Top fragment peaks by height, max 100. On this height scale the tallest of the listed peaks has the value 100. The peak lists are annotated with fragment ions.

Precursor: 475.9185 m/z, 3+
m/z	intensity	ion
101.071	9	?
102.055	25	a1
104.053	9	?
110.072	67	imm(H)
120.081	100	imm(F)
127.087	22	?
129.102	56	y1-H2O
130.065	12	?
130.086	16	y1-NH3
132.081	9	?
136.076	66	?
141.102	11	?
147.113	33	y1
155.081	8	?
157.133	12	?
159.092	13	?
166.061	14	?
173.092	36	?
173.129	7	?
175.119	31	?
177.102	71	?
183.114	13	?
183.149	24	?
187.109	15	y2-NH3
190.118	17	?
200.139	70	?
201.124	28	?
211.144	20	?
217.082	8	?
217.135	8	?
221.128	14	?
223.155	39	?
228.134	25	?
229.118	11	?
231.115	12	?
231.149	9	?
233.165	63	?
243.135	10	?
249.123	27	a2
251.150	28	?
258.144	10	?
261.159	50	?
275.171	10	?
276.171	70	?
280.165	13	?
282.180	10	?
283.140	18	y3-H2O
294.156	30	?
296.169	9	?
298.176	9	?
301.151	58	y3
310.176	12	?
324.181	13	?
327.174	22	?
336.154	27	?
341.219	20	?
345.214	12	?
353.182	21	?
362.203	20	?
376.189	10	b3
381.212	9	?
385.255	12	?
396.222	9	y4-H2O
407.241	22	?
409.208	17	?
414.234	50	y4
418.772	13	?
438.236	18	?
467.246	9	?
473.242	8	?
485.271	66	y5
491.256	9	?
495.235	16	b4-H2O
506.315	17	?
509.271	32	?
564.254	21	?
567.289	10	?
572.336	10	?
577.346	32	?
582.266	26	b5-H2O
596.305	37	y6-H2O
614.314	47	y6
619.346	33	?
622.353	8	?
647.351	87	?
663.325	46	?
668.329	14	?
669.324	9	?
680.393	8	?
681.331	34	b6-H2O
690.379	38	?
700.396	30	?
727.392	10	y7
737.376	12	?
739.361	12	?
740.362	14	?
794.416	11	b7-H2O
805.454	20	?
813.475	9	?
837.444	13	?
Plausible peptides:
#1 EFVHSVIEALN[Ammonia-loss]GK 0.65

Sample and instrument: Species of origin: Nematostella vectensis. Enzyme used for proteolysis: trypsin. Which instrument and fragmentation? Q Exactive and HCD.